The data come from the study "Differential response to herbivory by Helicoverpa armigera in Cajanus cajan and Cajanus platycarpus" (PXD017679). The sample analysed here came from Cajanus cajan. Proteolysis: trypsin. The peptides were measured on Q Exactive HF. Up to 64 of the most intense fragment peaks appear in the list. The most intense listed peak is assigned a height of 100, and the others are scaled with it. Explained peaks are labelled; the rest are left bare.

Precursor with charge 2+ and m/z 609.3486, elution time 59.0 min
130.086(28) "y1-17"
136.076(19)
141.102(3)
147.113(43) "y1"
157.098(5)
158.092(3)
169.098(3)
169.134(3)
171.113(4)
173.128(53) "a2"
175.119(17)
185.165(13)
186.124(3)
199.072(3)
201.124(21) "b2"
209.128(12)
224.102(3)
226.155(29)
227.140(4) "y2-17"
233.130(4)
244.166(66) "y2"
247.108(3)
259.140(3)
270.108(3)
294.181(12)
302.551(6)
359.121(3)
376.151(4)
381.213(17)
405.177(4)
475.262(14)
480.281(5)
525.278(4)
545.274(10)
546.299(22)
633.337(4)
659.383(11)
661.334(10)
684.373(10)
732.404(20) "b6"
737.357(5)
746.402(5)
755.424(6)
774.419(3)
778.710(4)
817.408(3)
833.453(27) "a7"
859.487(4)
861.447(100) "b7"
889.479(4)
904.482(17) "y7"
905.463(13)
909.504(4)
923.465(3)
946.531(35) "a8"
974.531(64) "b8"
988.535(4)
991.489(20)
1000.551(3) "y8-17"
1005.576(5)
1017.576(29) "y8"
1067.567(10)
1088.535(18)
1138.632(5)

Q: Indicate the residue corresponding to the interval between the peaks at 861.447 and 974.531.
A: Difference 113.084, in line with leucine or isoleucine (L/I) (residue mass 113.084).

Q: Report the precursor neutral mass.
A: Taking the proton mass 1.00728 off the m/z and then multiplying by 2 gives 1216.683 Da.

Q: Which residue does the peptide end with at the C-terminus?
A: K = lysine.

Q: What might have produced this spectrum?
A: TVIFRDELPK
Reliability: almost certain
Probably mixed in: KPSGYGFVSFK, charge 2, m/z 608.82; its peaks: 226.155 b2, 294.181 y2, 381.213 y3, 480.281 y4, 684.373 y6, 737.357 b7, 923.465 b9, 991.489 y9, 1088.535 y10